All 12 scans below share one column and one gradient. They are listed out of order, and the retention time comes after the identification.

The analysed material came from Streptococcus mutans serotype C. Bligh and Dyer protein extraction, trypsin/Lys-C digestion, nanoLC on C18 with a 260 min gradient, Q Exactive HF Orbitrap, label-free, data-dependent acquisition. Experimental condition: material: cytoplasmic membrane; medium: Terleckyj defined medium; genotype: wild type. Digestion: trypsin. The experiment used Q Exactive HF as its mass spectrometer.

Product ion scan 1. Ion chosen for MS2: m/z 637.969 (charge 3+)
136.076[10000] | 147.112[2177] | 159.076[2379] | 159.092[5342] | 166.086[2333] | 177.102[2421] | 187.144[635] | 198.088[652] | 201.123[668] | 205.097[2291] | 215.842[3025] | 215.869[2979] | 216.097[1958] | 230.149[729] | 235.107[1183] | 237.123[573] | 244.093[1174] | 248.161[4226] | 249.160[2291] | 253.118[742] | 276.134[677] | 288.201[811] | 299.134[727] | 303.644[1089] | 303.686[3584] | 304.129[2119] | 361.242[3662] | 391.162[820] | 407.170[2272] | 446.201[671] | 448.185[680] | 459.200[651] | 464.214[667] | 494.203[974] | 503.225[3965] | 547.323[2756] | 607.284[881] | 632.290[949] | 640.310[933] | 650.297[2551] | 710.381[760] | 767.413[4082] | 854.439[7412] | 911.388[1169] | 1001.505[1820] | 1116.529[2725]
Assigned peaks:
147.11 y1
248.16 y2
361.24 y3
547.32 y4
710.38 y5
767.41 y6
854.44 y7
1001.51 y8
1116.53 y9
159.08 b2
464.21 b5
911.39 b9
230.15 y2-H2O
299.13 b4-H2O
446.20 b5-H2O
503.23 b6-H2O
650.30 b7-H2O
632.29 precursor-NH3+++
177.10 int. GF-CO
198.09 int. GTG-H2O
205.10 int. GF
216.10 int. GTG
235.11 int. FS
244.09 int. QD
276.13 int. FQ
391.16 int. FQD
407.17 int. GYW
448.19 int. GFQD
494.20 int. SGYW
136.08 immonium Y
159.09 immonium W
Ranking:
1. TGTGFGFQDFSGYWLTK (confidence 99%)
Recorded at 115.2 min

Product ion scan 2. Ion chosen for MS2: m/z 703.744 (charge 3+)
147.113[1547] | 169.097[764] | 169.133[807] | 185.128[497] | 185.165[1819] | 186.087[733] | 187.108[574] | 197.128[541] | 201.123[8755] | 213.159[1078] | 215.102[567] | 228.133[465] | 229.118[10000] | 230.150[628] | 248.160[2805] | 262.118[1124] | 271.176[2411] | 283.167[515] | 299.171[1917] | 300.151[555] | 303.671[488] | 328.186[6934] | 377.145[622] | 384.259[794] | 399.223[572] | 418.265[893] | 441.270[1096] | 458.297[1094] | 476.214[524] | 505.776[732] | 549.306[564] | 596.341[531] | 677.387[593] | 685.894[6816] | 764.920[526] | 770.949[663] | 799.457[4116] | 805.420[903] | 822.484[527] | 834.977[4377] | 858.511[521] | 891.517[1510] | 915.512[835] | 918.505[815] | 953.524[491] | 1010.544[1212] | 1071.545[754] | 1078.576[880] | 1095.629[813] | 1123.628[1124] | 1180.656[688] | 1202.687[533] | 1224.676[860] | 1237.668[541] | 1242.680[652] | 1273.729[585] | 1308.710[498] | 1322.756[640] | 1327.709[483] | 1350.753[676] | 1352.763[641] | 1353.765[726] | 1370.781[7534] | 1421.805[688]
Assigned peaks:
147.11 y1
248.16 y2
418.27 y4
549.31 y5
858.51 y8
1202.69 y11
1273.73 y12
1370.78 y13
685.89 y13++
770.95 y15++
799.46 y16++
834.98 y17++
891.52 y18++
229.12 b2
328.19 b3
441.27 b4
230.15 y2-H2O
1352.76 y13-H2O
1353.77 y13-NH3
677.39 y13-NH3++
201.12 a2
169.10 int. PA
169.13 int. PV-CO
185.13 int. IA
185.17 int. IV-CO
186.09 int. AGG
197.13 int. PV
213.16 int. IV
228.13 int. GGI
299.17 int. IAGG
Ranking:
1. DIVIAGGIPATSRPVLMGITK (confidence 99%)
Recorded at 89.4 min

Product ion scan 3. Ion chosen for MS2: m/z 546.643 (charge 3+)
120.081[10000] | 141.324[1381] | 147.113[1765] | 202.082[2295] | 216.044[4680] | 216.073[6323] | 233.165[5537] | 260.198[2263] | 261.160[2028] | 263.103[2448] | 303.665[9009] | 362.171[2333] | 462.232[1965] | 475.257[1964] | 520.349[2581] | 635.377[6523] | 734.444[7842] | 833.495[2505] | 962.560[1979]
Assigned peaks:
147.11 y1
260.20 y2
520.35 y4
635.38 y5
734.44 y6
962.56 y8
261.16 b2
462.23 b4
233.17 a2
202.08 int. SN
263.10 int. DF
362.17 int. VDF
475.26 int. VDFL
120.08 immonium F
Ranking:
1. LFSNLTEVVDFLLK (confidence 99%)
Recorded at 150.9 min

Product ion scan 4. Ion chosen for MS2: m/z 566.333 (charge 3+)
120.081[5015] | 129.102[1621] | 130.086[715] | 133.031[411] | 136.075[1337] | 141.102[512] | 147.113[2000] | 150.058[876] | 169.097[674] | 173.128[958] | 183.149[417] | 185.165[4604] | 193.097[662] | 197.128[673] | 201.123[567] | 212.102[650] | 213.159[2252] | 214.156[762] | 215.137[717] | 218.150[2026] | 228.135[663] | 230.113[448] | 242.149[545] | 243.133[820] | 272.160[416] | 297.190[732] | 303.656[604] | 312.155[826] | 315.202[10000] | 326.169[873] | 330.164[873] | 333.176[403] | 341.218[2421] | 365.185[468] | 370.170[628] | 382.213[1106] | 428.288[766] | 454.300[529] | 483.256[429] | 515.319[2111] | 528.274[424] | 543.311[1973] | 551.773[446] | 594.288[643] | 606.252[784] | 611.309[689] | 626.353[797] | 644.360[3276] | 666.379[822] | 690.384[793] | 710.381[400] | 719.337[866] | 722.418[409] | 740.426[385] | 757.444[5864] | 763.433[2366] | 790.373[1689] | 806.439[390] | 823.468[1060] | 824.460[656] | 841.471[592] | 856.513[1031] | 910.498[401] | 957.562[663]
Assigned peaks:
147.11 y1
218.15 y2
315.20 y3
428.29 y4
515.32 y5
644.36 y6
757.44 y7
856.51 y8
957.56 y9
543.31 y10++
213.16 b2
341.22 b3
454.30 b4
740.43 b7
841.47 b8
129.10 y1-H2O
130.09 y1-NH3
201.12 y2-NH3
297.19 y3-H2O
626.35 y6-H2O
722.42 b7-H2O
823.47 b8-H2O
185.17 a2
141.10 int. PA-CO
169.10 int. PA
212.10 int. TQ-H2O
214.16 int. QL-CO
215.14 int. LE-CO
228.14 int. VQ
230.11 int. TQ
242.15 int. QL
243.13 int. LE
272.16 int. LGT
312.16 int. LES-H2O
330.16 int. LES
Ranking:
1. LVQLGTQTVLESLPAK (confidence 99%)
Probably mixed in: KSSMGDLAFPTFSLAK, charge 3, m/z 567.29; its peaks: b6 606.25, y6 666.38, b7 719.34, y7 763.43, b8 790.37, y8 910.50
Recorded at 84.0 min

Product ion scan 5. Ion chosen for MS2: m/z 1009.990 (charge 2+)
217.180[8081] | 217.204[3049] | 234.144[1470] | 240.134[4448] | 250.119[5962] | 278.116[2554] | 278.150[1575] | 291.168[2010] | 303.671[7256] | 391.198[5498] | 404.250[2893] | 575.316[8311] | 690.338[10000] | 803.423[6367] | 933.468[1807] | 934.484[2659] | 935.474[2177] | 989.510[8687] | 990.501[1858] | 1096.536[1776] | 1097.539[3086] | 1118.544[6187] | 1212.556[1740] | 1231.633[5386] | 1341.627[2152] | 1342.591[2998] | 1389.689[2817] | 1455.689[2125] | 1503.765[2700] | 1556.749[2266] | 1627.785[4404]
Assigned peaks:
234.14 y2
291.17 y3
404.25 y4
575.32 y6
690.34 y7
803.42 y8
989.51 y9
1118.54 y10
1231.63 y11
1389.69 y13
1503.77 y14
240.13 b3-H2O
Ranking:
1. GTVEENGTLEWIDGNLGSK (confidence 99%)
Recorded at 88.8 min

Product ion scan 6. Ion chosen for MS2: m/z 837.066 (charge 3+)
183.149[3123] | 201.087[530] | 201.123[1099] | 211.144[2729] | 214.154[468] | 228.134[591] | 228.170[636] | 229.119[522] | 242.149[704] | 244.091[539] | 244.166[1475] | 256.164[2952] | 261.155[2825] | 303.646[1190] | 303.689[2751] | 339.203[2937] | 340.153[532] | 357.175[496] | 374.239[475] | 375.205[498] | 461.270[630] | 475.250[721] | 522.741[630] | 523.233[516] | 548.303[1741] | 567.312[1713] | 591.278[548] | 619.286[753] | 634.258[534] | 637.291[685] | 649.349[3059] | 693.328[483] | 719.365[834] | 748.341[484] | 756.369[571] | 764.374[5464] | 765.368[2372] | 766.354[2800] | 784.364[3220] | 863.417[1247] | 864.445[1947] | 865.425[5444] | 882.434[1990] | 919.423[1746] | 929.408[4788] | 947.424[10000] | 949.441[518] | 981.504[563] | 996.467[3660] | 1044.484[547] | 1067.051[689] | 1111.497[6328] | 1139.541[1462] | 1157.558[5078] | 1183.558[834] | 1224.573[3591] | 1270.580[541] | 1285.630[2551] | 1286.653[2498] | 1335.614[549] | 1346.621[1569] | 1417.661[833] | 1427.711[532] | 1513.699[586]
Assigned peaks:
261.16 y2
374.24 y3
461.27 y4
548.30 y5
649.35 y6
764.37 y7
865.43 y8
996.47 y9
1111.50 y10
1224.57 y11
863.42 y15++
201.09 b2
637.29 b6
784.36 b7
947.42 b8
1044.48 b9
522.74 b9++
1157.56 b10
1285.63 b11
1335.61 y12-NH3
619.29 b6-H2O
766.35 b7-H2O
929.41 b8-H2O
1139.54 b10-H2O
756.37 a7
919.42 a8
183.15 int. PL-CO
201.12 int. SI
211.14 int. PL
214.15 int. LQ-CO
228.13 int. IN
229.12 int. LD
242.15 int. LQ
339.20 int. PLQ
357.18 int. QLD
567.31 int. PLQLD
Ranking:
1. EALGEHFYPLQLDMTDTSSINK (confidence 99%)
Recorded at 91.6 min

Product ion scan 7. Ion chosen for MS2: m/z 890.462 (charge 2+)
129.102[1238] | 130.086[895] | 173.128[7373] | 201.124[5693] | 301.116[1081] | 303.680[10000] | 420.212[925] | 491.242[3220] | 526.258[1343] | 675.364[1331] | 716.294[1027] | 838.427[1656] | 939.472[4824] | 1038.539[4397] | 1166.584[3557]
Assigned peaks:
491.24 y5
675.36 y7
838.43 y8
939.47 y9
1038.54 y10
201.12 b2
129.10 y1-H2O
130.09 y1-NH3
173.13 a2
Ranking:
1. TVIDNAQVTYALADASK (confidence 99%)
Recorded at 74.5 min

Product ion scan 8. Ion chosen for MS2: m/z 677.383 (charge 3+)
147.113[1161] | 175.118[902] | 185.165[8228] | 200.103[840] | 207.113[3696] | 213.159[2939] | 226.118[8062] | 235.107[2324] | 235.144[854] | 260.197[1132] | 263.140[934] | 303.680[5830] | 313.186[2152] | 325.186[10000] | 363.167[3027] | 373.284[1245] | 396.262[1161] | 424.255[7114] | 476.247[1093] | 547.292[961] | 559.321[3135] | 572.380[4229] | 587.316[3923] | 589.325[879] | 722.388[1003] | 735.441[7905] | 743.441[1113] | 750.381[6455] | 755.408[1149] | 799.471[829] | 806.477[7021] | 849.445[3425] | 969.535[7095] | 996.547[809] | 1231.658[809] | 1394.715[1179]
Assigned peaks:
147.11 y1
260.20 y2
373.28 y3
572.38 y5
735.44 y6
806.48 y7
969.54 y8
1231.66 y10
1394.72 y11
213.16 b2
799.47 b7
185.17 a2
313.19 int. AQL
325.19 int. VPQ
363.17 int. YAQ
424.26 int. VPQV
476.25 int. YAQL
587.32 int. PQVVY
750.38 int. PQVVYY
Ranking:
1. LVPQVVYYVYAYAQLLK (confidence 99%)
Recorded at 149.8 min

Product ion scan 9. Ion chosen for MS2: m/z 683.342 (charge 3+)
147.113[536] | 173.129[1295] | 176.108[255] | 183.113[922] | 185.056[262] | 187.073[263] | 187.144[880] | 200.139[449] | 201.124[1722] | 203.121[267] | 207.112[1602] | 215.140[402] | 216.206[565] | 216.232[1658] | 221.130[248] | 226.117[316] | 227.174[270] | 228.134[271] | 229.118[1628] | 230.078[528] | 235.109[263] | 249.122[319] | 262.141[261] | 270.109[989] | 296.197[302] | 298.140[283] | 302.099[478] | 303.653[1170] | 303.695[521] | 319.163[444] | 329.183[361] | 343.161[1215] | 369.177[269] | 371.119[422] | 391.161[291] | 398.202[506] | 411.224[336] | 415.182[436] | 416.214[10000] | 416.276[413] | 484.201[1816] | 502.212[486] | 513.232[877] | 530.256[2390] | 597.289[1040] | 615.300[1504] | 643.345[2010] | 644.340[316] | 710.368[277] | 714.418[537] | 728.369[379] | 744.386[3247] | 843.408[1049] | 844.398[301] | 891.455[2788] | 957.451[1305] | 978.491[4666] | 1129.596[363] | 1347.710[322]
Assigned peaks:
147.11 y1
262.14 y2
319.16 y3
416.21 y4
530.26 y5
643.35 y6
744.39 y7
891.46 y8
978.49 y9
229.12 b2
415.18 b4
502.21 b5
615.30 b6
843.41 b8
957.45 b9
398.20 y4-H2O
513.23 y5-NH3
484.20 b5-H2O
597.29 b6-H2O
710.37 b7-H2O
201.12 a2
187.07 int. GE
187.14 int. TL-CO
200.14 int. NI-CO
207.11 int. SF-CO
215.14 int. TL
221.13 int. FT-CO
227.17 int. IL
228.13 int. NI
230.08 int. DN
235.11 int. SF
249.12 int. FT
270.11 int. PGD
302.10 int. DGE
329.18 int. TLN
343.16 int. LDN
Ranking:
1. IDGESILDNISFTLNPGDK (confidence 99%)
Recorded at 121.2 min

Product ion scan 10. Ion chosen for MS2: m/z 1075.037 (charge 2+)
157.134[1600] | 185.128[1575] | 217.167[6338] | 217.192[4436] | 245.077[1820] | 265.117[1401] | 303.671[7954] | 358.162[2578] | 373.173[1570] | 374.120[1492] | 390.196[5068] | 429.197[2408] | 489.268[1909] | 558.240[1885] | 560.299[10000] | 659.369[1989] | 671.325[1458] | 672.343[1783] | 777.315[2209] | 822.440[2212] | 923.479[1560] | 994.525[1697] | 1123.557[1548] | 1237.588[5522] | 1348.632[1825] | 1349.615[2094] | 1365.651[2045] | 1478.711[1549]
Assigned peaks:
390.20 y3
489.27 y4
560.30 y5
659.37 y6
822.44 y7
923.48 y8
994.53 y9
1123.56 y10
1237.59 y11
1365.65 y12
185.13 b2
429.20 b4
558.24 b5
671.33 b6
373.17 y3-NH3
1348.63 y12-NH3
157.13 a2
245.08 int. ED
265.12 int. TY
358.16 int. LED
374.12 int. EDE
Ranking:
1. ALEDELLQNEATYVAVNEK (confidence 99%)
Recorded at 93.9 min

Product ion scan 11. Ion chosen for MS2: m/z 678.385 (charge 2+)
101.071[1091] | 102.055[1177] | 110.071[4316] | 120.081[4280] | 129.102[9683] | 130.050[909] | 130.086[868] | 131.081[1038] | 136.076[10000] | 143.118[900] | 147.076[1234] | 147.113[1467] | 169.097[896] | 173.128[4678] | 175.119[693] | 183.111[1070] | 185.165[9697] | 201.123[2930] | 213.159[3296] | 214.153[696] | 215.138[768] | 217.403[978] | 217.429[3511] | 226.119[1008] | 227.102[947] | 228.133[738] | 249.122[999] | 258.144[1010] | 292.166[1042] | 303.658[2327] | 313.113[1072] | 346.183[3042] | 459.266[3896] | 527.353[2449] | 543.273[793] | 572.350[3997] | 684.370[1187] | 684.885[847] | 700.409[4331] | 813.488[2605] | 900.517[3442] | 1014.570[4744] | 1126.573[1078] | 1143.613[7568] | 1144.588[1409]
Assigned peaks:
175.12 y1
346.18 y3
459.27 y4
572.35 y5
700.41 y6
813.49 y7
900.52 y8
1014.57 y9
1143.61 y10
213.16 b2
543.27 b5
1126.57 y10-NH3
185.17 a2
173.13 int. SL-CO
183.11 int. SL-H2O
201.12 int. SL
228.13 int. IN
101.07 immonium Q
102.06 immonium E
Ranking:
1. LVENSLQIINGR (confidence 99%)
Recorded at 59.0 min

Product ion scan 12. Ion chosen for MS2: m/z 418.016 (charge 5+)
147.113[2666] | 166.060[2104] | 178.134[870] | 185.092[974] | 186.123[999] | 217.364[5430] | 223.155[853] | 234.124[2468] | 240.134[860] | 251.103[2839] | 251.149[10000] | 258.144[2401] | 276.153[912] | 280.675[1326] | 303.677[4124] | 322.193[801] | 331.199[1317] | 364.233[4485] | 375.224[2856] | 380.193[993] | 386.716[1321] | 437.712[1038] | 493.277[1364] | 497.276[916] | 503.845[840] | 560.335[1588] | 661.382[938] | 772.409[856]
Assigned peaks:
147.11 y1
276.15 y2
375.22 y3
560.34 y5
280.68 y5++
661.38 y6
331.20 y6++
251.15 b2
364.23 b3
493.28 b4
258.14 y2-H2O
322.19 y6-H2O++
772.41 y7-H2O
386.72 y7-H2O++
223.16 a2
186.12 int. GK
251.10 int. YS
380.19 int. HLE
Ranking:
1. IHLEYSKDYFETGKVEK (confidence 99%)
Recorded at 44.2 min